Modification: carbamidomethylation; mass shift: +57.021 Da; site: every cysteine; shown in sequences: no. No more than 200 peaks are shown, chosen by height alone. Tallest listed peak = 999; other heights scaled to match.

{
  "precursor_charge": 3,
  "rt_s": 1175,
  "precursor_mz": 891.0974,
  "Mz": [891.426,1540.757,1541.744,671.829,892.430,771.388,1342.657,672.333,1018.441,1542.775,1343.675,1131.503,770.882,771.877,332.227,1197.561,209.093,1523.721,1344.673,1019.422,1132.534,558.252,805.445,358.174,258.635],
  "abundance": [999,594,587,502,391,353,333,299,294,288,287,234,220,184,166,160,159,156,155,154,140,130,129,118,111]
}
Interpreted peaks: 332.227 y3, 358.174 b3, 558.252 b5, 671.829 y13^2, 672.333 y13^2 iso1, 770.882 y15^2, 771.388 y15^2 iso1, 1018.441 b10, 1342.657 y13, 1523.721 y15-17, 1540.757 y15
Leading candidate: NKDAESSTGQIPTPTESSHGISDGKK (60%)

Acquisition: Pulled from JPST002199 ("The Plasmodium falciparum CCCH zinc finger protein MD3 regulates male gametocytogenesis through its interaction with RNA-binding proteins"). The sample: organism: Plasmodium falciparum. The digest was prepared with trypsin. Which fragmentation method? HCD.